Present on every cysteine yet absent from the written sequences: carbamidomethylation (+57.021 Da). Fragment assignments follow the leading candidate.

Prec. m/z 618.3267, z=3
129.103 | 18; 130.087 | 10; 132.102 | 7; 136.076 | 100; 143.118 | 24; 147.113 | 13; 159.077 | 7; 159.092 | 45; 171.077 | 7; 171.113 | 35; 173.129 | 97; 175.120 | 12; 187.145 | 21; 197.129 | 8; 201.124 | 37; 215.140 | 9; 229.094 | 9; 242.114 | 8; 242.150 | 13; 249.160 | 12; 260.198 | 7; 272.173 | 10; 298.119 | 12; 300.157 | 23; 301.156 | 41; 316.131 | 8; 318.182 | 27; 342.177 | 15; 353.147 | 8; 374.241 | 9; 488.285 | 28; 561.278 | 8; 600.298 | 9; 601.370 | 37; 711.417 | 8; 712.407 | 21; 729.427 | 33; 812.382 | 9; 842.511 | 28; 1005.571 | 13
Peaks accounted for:
ion	m/z
y1	147.113
y2	260.198
y3	374.241
y4	488.285
y5	601.370
y6	729.427
y7	842.511
y8	1005.571
b2	201.124
y1-H2O	129.103
y1-NH3	130.087
y6-NH3	712.407
a2	173.129
SA internal	159.077
NN internal	229.094
LQ internal	242.150
INN internal	342.177
imm. Y	136.076
First choice: SLETSASTAYLQINNLK (99%)
Modified residues: none
Cleavages seen: 9 of 16
Measured neutral mass: 1851.958 Da
Specificity: one end was not made by the enzyme
Order taken from the database: S1-L2, E3-A9

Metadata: Peptides were generated by digestion with trypsin. The fragmentation method was HCD, and the measurements were made on Q Exactive HF.